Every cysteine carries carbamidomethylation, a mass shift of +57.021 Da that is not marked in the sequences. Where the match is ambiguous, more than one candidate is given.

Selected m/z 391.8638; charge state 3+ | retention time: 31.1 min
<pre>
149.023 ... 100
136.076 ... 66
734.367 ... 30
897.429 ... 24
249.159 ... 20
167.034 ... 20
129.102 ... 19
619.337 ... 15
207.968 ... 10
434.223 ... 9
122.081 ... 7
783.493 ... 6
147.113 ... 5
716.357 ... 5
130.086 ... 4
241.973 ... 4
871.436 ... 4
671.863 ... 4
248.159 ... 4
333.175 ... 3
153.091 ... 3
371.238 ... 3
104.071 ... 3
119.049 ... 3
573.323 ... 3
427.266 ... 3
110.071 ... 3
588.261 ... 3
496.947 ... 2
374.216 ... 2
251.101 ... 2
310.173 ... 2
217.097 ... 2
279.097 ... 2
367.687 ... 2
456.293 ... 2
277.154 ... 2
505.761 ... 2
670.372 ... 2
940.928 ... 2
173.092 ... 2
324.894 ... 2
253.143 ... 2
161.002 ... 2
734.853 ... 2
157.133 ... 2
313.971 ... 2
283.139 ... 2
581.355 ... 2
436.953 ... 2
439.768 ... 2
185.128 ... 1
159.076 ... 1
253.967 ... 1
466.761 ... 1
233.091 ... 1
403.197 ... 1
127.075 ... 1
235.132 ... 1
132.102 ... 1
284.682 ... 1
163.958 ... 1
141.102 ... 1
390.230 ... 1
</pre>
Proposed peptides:
1. YIYDGKTGEK, 0.99
PTMs: none
Elemental formula: C53H80N12O18
Mass error: -1.5 ppm
Explained intensity: 49%
Protein: WD repeat-containing protein 1 (WDR1, O75083)
Location: 214-223
Neutral mass: 1172.570 Da
Order not shown by the fragments: G5-K6, G8-E9
Fragment matches: y1-18 (129.102), y1-17 (130.086), imm(Y) (136.076), y1 (147.113), int TG (159.076), a2 (249.159), int YD-28 (251.101), b2 (277.154), int YD (279.097), y6^2+ (310.173), y3 (333.175), y7^2+ (367.687), y4 (434.223), y9^2+ (505.761), y6 (619.337), y7-18 (716.357), y7 (734.367), y8 (897.429)

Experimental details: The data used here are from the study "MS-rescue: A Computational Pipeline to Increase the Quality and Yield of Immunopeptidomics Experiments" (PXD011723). Sampled organism(s): Homo sapiens. Peptides analyzed as is, no protease digest. Analysis was carried out on Orbitrap Fusion Lumos.